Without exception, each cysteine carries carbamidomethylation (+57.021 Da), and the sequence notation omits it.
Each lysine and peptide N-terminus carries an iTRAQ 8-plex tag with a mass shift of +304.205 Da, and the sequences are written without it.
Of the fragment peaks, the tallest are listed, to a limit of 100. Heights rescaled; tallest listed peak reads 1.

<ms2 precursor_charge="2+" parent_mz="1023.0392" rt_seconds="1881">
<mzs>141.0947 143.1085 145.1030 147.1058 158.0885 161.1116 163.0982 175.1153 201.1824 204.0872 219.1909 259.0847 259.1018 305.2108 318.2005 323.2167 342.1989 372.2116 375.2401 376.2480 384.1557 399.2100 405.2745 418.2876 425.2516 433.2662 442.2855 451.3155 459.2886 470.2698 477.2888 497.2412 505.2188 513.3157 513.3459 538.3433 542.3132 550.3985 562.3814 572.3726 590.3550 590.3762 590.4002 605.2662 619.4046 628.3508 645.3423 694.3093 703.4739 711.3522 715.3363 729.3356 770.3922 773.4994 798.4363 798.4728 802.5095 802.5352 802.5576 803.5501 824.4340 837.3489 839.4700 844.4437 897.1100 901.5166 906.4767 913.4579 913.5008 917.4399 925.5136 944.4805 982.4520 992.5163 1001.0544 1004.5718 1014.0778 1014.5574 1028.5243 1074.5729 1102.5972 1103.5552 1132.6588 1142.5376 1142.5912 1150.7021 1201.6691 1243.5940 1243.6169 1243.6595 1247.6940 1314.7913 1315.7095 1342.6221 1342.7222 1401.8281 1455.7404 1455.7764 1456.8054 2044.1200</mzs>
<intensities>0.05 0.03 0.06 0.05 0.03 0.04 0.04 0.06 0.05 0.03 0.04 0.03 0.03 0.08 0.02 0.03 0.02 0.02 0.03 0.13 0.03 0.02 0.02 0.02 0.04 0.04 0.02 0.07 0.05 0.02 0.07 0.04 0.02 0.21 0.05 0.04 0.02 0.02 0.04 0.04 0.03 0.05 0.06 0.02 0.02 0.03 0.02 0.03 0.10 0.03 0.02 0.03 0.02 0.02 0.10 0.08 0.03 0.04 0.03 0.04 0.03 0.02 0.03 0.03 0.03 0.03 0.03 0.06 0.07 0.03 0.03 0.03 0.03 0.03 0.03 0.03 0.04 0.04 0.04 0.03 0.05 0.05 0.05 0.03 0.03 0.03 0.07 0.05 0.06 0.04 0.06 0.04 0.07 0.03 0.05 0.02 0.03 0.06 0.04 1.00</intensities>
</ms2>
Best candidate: ATILVTNDDGIDAPGLR, 0.99
Formula: C81[13C]7H149N24[15N]O30 | Bonds covered: 11 of 16 | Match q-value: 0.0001 | Neutral mass: 2044.064 Da | Residues the ladder does not order: N7-D8, G10-I11, P14-R17
Peaks accounted for:
305.21,whole tag
376.25,b1
425.25,y4-NH3
442.29,y4
459.29,b2-H2O
477.29,b2
513.32,y5
562.38,a3
572.37,b3-H2O
590.38,b3
628.35,y6
703.47,b4
798.44,y8
802.54,b5
913.46,y9
1014.56,prec-NH3^2
1132.66,b8
1142.54,y11
1243.59,y12
1247.69,b9
1455.74,y14

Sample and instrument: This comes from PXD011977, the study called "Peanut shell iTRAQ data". The sample was sourced from Arachis hypogaea. Sample details: run type: fraction series; material: shell; extract: high-pH reversed-phase peptide fraction; itraq channels: mixed treatment conditions. The sample was digested using trypsin. Which instrument? TripleTOF 5600.